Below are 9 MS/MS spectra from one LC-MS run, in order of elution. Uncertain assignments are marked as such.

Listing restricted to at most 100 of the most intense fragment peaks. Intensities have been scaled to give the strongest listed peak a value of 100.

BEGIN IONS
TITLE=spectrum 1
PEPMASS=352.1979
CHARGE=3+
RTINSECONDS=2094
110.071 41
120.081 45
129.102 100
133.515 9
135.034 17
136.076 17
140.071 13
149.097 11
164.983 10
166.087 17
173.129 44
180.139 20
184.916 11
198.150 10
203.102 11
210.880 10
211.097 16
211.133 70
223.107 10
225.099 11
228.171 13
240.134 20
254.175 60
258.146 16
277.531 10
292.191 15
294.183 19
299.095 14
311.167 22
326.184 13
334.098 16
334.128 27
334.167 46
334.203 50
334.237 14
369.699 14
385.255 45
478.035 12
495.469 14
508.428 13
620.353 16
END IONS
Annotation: no ion series assigned
Leading candidate: unidentified
Measured neutral mass: 1053.572 Da

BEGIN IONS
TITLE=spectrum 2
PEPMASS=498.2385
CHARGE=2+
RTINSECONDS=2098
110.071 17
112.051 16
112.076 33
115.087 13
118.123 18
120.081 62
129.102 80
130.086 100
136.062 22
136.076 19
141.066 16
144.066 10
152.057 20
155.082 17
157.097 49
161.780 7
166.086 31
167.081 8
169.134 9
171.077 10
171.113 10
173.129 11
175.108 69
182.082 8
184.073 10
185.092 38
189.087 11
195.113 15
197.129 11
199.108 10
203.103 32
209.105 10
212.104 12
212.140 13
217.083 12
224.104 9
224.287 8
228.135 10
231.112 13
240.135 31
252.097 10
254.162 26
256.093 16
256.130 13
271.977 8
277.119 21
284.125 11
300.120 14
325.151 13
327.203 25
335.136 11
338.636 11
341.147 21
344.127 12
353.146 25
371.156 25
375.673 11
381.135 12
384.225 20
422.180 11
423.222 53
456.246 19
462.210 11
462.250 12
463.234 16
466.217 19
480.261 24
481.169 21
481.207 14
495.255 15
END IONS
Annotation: no ion series assigned
Leading candidate: unknown
Measured neutral mass: 994.462 Da

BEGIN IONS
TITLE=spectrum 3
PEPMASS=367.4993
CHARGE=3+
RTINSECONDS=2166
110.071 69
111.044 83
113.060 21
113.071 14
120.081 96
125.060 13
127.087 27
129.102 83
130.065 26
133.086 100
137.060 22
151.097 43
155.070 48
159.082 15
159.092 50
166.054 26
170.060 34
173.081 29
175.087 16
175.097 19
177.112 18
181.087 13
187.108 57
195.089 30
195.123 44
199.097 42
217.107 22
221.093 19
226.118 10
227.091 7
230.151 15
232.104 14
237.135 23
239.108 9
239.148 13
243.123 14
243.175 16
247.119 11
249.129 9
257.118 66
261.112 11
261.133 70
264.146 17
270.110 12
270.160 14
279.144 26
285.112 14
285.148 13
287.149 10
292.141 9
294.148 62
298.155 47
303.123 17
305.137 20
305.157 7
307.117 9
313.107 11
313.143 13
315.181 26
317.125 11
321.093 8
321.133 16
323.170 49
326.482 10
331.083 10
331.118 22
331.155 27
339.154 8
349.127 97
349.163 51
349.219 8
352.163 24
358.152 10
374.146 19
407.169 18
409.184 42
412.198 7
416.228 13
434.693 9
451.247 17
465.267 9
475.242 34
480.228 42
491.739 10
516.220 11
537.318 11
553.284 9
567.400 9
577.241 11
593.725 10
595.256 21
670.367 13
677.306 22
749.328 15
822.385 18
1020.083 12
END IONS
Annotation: no ion series assigned
Leading candidate: no reliable match
Measured neutral mass: 1099.476 Da

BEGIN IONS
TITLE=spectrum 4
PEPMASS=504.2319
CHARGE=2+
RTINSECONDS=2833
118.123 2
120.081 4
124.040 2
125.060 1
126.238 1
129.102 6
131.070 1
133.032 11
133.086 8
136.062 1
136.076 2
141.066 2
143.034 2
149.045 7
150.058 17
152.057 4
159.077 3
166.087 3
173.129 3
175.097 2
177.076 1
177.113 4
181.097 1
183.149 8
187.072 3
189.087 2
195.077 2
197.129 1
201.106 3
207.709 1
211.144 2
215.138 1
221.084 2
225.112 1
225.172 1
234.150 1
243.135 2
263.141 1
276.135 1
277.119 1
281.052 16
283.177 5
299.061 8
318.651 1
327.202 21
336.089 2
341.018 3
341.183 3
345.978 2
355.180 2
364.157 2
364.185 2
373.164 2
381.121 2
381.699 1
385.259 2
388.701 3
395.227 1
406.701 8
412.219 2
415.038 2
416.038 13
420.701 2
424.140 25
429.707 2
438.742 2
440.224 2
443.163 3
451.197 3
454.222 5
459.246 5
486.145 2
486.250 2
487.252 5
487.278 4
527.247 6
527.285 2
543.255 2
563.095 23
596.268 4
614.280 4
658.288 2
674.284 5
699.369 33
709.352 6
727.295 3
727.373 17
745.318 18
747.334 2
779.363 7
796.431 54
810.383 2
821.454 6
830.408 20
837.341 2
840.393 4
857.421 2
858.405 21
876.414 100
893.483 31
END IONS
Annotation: y1 150.058 | y2 263.141 | y7 779.363 | y8 876.414 | b5 543.255 | b6 658.288 | b7 745.318 | b7^2 373.164 | b8 858.405 | b8^2 429.707 | b7-18^2 364.157 | b8-18 840.393 | b8-18^2 420.701 | a2 201.106 | a8 830.408 | PGK internal 283.177 | PGKE internal 412.219 | PGKED internal 527.247 | PGKEDS internal 614.280
Leading candidate: MPGKEDSIM
Confidence: high, 90%
Close rivals: -
Mods: none
Measured neutral mass: 1006.449 Da

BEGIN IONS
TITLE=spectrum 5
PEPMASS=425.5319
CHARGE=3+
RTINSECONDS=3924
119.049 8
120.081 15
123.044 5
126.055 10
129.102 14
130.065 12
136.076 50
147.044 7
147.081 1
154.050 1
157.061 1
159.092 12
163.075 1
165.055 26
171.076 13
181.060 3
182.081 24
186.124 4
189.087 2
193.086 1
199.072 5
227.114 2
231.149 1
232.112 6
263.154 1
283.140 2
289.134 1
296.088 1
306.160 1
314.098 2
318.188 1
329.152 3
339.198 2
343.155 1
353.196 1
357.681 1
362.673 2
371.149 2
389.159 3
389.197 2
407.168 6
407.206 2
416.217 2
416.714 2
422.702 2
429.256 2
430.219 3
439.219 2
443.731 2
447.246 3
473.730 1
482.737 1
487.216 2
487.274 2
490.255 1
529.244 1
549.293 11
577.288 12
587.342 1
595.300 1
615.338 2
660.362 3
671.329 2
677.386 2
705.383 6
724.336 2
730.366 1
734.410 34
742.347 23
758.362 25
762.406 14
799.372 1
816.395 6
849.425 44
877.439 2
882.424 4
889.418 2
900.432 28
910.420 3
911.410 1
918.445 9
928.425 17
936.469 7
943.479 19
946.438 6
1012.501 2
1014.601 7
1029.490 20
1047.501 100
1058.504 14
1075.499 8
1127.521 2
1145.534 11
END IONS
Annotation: no ion series assigned
Leading candidate: no peptide assigned
Measured neutral mass: 1273.574 Da
Several fragments fit a peptide of similar m/z: ESDGKSRWFY/3 at m/z 425.53, with y1 182.081 | y2 329.152 | y4 671.329 | y5 758.362 | y7 943.479 | b8 946.438 | y8 1058.504 | y9 1145.534

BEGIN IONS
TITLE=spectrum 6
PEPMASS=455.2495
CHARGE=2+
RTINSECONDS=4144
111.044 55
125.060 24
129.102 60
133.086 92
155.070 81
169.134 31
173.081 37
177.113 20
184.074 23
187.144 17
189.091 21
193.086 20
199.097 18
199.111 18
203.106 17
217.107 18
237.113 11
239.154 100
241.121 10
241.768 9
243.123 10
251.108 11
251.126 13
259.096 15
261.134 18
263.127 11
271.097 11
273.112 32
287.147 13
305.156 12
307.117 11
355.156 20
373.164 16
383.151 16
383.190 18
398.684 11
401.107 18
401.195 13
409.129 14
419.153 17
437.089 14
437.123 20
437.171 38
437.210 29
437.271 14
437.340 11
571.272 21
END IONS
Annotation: no ion series assigned
Leading candidate: none found
Measured neutral mass: 908.484 Da

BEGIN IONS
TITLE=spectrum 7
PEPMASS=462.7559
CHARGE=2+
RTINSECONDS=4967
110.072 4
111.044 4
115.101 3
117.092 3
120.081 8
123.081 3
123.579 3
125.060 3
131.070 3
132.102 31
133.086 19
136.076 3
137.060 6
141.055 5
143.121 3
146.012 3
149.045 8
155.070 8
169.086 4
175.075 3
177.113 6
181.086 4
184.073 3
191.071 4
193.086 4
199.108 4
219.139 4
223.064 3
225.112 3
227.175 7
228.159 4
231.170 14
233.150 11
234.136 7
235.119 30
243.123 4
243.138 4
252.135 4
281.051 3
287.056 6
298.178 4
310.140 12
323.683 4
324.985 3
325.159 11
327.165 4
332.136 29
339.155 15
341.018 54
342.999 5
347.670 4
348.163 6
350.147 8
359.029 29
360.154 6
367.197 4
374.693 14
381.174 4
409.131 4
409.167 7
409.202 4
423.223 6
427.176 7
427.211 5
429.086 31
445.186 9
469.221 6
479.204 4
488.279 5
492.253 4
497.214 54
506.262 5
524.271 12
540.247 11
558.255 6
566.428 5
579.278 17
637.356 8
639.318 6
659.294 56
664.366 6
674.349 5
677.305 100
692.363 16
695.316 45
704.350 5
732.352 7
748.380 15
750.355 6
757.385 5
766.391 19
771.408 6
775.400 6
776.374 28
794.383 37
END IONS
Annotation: y1 132.102 | y2 233.150 | b2 199.108 | b4 367.197 | b6 579.278 | b7 692.363 | y6-18 637.356 | b3-18 252.135 | b7-18 674.349 | b8-18 775.400 | a7 664.366
Leading candidate: TPAPPDLTL
Confidence: moderate, 80%
Close rivals: -
Measured neutral mass: 923.497 Da

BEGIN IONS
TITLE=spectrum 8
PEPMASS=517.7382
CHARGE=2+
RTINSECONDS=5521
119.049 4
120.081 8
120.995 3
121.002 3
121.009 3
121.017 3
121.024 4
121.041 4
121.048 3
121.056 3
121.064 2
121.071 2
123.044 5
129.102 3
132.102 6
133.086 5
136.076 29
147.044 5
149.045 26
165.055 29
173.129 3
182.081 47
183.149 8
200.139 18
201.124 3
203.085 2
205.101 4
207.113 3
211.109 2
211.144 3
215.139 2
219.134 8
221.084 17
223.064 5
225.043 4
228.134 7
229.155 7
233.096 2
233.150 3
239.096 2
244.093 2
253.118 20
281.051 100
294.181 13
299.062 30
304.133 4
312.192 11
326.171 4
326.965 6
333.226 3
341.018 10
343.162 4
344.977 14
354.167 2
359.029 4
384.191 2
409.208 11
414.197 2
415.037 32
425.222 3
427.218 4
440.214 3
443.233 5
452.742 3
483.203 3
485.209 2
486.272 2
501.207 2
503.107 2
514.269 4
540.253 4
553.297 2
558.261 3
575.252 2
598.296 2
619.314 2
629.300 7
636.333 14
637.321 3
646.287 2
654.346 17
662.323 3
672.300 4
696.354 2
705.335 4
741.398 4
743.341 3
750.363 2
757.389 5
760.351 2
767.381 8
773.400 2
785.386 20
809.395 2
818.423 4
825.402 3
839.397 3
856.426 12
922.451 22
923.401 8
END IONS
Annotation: y1 182.081 | y2 253.118 | y3 354.167 | b2 211.144 | b3 326.171 | a2 183.149 | imm(Y) 136.076
Leading candidate: PLDPEETAY
Confidence: moderate, 65%
Close rivals: -
Measured neutral mass: 1033.462 Da

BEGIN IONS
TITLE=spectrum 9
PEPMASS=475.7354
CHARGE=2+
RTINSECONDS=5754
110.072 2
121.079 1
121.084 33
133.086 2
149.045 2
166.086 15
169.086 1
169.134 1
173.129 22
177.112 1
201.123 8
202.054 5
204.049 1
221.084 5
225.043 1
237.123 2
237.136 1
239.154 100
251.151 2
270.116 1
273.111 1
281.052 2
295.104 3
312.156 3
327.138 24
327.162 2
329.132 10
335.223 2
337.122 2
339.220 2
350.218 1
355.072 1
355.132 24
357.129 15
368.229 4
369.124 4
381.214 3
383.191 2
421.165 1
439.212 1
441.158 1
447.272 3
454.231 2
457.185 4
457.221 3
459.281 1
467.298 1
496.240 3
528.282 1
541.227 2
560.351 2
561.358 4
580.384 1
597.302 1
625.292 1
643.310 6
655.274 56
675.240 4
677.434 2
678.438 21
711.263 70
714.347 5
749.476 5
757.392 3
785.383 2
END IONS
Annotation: y1 166.086 | y2 237.123 | b5 528.282 | b6 643.310 | b7 714.347 | b8 785.383 | a8 757.392
Leading candidate: FPSPVDAAF
Confidence: moderate, 70%
Close rivals: -
Measured neutral mass: 949.456 Da

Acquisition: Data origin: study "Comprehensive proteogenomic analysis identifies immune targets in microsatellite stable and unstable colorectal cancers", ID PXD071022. The sample was prepared from Homo sapiens. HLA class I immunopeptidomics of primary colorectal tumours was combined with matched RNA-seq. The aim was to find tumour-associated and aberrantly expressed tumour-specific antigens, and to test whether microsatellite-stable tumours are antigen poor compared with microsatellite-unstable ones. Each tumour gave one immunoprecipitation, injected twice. No protease step here; the peptides were measured undigested. Spectrometer: Orbitrap Ascend.